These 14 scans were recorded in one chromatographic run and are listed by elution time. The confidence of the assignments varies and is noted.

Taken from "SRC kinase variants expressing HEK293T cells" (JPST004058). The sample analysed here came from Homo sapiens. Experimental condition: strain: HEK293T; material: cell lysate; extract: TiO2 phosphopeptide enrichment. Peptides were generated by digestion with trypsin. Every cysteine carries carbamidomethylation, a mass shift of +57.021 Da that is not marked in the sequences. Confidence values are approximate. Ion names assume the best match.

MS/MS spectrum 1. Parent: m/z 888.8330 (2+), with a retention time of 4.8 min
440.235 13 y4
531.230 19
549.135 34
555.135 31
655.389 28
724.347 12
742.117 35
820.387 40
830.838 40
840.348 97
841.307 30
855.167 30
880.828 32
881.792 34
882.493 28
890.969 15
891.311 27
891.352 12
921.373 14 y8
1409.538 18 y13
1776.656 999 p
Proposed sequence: HDDGTQSDS(+79.97)ENAGAHR, 45% or HDDGTQS(+79.97)DSENAGAHR, 10%
The site of the modification is ambiguous.

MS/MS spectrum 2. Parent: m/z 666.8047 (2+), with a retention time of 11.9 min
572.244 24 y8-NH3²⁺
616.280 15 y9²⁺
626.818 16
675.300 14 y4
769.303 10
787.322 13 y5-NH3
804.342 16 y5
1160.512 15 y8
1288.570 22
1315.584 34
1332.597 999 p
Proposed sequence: TAQEVETY(+79.97)RR, 85% or TAQEVET(+79.97)YRR, 5%
The site of the modification is ambiguous.
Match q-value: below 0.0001
Residues whose order the peaks leave open: Q3-V5, T7-R10

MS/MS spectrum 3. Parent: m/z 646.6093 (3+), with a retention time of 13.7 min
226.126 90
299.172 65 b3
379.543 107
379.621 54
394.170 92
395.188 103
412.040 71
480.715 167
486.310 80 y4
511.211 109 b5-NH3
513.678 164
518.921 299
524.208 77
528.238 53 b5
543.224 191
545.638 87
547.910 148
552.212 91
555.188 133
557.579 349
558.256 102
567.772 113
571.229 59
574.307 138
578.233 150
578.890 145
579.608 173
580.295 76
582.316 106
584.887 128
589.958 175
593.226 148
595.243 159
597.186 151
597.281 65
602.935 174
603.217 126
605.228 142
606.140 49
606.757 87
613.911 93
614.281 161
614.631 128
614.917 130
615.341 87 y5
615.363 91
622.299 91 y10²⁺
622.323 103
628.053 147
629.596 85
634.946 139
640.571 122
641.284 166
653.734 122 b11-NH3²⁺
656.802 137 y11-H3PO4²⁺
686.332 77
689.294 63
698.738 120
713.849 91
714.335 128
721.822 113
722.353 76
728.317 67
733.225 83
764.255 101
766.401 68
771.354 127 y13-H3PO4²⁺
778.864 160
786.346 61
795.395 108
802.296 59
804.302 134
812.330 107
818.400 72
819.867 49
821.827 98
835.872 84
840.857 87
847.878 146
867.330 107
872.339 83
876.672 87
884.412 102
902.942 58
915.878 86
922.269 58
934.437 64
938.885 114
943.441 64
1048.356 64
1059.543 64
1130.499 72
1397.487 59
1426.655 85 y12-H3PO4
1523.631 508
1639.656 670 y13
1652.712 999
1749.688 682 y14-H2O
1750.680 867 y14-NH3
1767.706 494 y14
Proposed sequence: GIQDNS(+79.97)PQHS(+79.97)VENKPK, 90%
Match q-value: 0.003
Residues whose order the peaks leave open: G1-I2, D4-N5, P7-V11, N13-K16

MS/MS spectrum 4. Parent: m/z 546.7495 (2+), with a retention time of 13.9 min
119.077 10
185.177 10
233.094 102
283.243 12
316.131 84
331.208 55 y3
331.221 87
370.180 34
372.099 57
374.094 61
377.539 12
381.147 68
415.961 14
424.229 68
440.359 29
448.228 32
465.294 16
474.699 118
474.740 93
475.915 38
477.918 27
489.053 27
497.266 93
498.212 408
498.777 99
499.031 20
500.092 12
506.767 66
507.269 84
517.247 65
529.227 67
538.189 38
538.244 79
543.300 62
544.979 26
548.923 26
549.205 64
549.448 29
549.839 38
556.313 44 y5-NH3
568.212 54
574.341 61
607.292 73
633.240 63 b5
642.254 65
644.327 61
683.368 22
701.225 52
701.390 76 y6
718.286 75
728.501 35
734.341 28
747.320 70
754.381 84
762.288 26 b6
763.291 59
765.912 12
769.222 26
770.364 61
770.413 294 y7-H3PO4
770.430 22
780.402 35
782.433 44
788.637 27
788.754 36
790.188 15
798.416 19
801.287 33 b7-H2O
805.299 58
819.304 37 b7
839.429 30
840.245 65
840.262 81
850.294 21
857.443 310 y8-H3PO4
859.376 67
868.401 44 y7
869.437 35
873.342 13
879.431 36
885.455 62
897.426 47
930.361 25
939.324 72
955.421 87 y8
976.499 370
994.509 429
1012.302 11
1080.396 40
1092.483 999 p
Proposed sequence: HSS(+79.97)QIEGVR, 95%
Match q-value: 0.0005
Residues whose order the peaks leave open: Q4-I5, V8-R9

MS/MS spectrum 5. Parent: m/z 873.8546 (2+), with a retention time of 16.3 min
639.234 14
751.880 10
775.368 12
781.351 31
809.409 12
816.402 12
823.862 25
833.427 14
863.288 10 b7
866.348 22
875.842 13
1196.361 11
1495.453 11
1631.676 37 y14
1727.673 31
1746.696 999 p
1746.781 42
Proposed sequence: DSY(+79.97)SSSRSDLYSSGR, 25% or DSYS(+79.97)SSRSDLYSSGR, 5% or DS(+79.97)YSSSRSDLYSSGR, 5% or DSYSS(+79.97)SRSDLYSSGR, 5%
The site of the modification is ambiguous.

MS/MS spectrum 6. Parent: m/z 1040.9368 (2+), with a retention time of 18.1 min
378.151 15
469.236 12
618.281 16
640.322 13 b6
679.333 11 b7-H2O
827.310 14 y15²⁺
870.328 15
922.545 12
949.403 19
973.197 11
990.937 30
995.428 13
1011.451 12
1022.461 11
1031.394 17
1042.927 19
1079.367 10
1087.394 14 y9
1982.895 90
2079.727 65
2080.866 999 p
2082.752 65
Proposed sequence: IKADPDGPEAQAEACS(+79.97)GER, 60%

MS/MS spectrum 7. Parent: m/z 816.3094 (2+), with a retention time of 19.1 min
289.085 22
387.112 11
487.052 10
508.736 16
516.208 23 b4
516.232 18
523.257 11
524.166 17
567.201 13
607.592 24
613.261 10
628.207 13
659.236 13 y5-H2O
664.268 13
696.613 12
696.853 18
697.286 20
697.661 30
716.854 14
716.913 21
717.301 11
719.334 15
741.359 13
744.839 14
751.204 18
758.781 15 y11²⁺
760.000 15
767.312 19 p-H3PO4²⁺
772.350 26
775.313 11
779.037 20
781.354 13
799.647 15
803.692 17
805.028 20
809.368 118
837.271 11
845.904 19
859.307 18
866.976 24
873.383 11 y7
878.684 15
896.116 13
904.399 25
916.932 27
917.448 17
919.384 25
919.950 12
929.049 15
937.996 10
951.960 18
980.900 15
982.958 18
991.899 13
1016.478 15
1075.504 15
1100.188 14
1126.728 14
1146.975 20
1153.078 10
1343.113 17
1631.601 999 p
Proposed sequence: DREDY(+79.97)VPY(+79.97)TGEK, 80% or DREDY(+79.97)VPYT(+79.97)GEK, 5%
The site of the modification is ambiguous.

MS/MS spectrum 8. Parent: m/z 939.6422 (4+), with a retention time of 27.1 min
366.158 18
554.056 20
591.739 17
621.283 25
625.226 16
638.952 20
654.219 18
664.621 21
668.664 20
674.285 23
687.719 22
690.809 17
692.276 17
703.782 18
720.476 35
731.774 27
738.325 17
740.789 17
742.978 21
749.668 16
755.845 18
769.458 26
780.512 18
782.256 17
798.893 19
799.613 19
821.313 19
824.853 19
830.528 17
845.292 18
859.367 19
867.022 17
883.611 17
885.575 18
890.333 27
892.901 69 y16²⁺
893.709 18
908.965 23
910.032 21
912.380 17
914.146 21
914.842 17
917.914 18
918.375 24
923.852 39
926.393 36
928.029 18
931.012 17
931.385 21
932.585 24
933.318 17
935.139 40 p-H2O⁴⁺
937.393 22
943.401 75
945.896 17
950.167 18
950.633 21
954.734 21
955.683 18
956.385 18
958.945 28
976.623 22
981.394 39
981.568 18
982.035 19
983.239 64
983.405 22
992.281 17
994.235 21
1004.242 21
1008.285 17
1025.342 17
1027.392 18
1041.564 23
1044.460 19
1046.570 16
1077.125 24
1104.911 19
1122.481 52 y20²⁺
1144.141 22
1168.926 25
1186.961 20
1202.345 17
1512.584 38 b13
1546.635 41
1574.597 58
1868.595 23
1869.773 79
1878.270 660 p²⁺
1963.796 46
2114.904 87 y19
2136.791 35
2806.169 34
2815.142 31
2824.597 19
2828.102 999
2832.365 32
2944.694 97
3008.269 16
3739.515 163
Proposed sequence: DPDSNPY(+79.97)SLLDNTESDQTADTDASESHHSTNRR, 50% or DPDS(+79.97)NPYSLLDNTESDQTADTDASESHHSTNRR, 5%
The site of the modification is ambiguous.

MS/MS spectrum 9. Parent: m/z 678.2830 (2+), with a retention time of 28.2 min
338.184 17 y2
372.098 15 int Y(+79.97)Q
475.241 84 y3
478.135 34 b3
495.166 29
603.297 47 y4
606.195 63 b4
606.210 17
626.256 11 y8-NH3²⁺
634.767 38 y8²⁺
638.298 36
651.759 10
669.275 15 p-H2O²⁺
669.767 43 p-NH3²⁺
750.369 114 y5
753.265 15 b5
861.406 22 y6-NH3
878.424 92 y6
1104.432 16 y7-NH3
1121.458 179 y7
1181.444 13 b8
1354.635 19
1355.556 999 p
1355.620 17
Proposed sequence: SFY(+79.97)QFQHYR, 99%
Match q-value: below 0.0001
Residues whose order the peaks leave open: none

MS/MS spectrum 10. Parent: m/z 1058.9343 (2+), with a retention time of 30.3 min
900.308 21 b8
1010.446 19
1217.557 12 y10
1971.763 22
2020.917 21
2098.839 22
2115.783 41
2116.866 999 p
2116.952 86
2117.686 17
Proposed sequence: RSDSASS(+79.97)EPVGIY(+79.97)QGFEK, 15% or RSDSAS(+79.97)SEPVGIY(+79.97)QGFEK, 15% or RSDS(+79.97)ASSEPVGIY(+79.97)QGFEK, 15% or RS(+79.97)DSASSEPVGIY(+79.97)QGFEK, 15%
The site of the modification is ambiguous.

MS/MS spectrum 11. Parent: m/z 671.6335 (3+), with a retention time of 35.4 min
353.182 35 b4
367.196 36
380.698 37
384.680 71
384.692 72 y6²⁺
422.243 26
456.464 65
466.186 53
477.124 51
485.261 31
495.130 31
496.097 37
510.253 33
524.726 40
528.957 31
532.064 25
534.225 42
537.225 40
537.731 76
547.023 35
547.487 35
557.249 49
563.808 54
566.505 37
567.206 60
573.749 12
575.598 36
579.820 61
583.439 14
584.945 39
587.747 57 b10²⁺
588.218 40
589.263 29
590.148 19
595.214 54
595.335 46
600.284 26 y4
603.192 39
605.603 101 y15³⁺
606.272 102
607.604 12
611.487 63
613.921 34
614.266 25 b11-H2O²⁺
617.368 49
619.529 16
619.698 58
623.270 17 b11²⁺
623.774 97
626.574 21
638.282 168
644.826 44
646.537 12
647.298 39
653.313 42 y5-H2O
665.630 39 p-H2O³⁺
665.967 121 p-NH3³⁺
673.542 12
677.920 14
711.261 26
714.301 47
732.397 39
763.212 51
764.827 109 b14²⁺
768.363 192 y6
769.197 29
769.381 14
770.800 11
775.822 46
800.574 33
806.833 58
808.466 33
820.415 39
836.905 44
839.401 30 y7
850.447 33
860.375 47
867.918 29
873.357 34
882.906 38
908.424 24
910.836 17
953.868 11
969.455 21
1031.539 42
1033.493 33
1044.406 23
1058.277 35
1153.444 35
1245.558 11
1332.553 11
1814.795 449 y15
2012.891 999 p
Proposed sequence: TPPGLQHEY(+79.97)AAPADYFR, 90%
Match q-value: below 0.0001
Residues whose order the peaks leave open: T1-P2, P3-G4, L5-A10, P12-A13, Y15-R17

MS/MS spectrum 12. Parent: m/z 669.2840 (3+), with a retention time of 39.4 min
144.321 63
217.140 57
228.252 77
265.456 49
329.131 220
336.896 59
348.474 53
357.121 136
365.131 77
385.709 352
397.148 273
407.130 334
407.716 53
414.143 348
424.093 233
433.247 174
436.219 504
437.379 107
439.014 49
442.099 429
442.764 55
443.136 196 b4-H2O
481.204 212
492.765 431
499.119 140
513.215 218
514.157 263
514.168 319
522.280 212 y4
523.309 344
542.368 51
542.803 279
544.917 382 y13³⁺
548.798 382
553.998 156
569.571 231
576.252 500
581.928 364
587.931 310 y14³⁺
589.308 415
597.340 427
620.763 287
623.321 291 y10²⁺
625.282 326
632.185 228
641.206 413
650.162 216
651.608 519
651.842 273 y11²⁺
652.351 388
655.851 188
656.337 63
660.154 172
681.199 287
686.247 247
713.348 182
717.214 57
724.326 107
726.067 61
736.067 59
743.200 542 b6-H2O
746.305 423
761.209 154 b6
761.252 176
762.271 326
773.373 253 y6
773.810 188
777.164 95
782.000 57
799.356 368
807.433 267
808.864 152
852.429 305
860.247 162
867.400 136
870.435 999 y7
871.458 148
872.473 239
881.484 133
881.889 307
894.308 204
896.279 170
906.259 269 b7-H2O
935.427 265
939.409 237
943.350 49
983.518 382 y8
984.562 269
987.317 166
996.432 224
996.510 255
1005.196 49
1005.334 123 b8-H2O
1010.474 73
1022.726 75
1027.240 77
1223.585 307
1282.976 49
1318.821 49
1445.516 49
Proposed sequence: EDESY(+79.97)GYVLPNHMMLK, 85%
Residues whose order the peaks leave open: E1-D2, S4-Y5, Y7-V8, N11-H12, M13-K16

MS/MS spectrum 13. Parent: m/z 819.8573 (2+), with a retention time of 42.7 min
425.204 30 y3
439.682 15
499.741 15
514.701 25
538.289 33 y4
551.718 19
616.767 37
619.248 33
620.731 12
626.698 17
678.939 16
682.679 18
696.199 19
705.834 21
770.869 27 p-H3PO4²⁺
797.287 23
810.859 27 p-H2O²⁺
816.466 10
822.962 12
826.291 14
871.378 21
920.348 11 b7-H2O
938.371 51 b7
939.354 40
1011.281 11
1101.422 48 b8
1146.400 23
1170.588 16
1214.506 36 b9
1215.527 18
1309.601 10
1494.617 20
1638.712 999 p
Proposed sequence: DDTHY(+79.97)LLYIYDK, 90%
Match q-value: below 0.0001
Residues whose order the peaks leave open: D1-L7, Y10-K12

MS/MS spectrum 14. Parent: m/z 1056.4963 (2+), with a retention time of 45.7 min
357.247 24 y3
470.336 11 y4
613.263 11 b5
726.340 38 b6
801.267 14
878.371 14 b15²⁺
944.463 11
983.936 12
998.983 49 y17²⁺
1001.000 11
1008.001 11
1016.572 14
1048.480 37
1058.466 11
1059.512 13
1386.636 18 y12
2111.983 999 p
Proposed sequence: DPEDRIPS(+79.97)PLGY(+79.97)AAIPIK, 90%
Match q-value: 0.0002
Residues whose order the peaks leave open: P2-R5, P7-A14, P16-K18